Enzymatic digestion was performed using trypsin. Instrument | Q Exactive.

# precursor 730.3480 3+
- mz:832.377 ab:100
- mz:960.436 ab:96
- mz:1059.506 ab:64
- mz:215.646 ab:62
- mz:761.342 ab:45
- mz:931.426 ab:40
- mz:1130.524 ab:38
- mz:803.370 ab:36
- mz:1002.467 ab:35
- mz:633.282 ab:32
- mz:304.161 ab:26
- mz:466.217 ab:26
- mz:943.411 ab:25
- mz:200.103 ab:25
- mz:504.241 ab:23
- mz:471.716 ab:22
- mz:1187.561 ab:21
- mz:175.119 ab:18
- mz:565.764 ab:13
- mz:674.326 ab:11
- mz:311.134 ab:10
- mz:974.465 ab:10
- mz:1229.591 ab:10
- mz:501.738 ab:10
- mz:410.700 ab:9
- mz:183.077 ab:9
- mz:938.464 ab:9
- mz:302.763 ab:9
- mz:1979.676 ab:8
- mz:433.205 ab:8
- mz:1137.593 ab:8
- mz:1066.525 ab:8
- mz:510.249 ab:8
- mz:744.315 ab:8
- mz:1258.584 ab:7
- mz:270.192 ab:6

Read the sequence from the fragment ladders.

Neutral mass 2188.022 Da (precursor m/z 730.3480, 3+).

Here is the y series, read from the C-terminus and starting from water plus a proton (19.018):
y1 175.119: +156.101 = R
y2 304.161: +129.042 = E
y3 433.205: +129.044 = E
y4 504.241: +71.036 = A
y5 633.282: +129.041 = E
y6 761.342: +128.060 = Q
y7 832.377: +71.035 = A
y8 960.436: +128.059 = Q
y9 1059.506: +99.070 = V
y10 1187.561: +128.055 = Q
Delta mass, final y ion to intact peptide (MH+): 1001.47 = an unresolved gap

b series, N-terminal residue first, counted from a proton (1.007):
b2 270.192: +269.185 = a gap (could be L/I + R, in either order)
b 674.326: +404.134 = an unresolved gap
b 803.370: +129.044 = E
b 931.426: +128.056 = Q
b 1002.467: +71.041 = A
b 1130.524: +128.057 = Q
b 1229.591: +99.067 = V

Partial sequence: <gap 269.185><gap 404.134>EQAQVQAQEAEER.

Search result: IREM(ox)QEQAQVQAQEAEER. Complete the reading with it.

Gap 269.185 -> IR (269.185)
Gap 404.134 -> EM(ox)Q (404.137)
Calculated mass 2188.018 Da; observed 2188.022 Da.

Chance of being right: 99%
Ions assigned:
* 175.119 = y1
* 200.103 = int. QA
* 270.192 = b2
* 304.161 = y2
* 433.205 = y3
* 466.217 = b7++
* 471.716 = y8-H2O++
* 501.738 = b8++
* 504.241 = y4
* 565.764 = b9++
* 633.282 = y5
* 674.326 = b5
* 744.315 = y6-NH3
* 761.342 = y6
* 803.370 = b6
* 832.377 = y7
* 931.426 = b7
* 938.464 = b8-CH4SO
* 943.411 = y8-NH3
* 960.436 = y8
* 974.465 = a8
* 1002.467 = b8
* 1059.506 = y9
* 1066.525 = b9-CH4SO
* 1130.524 = b9
* 1187.561 = y10
* 1229.591 = b10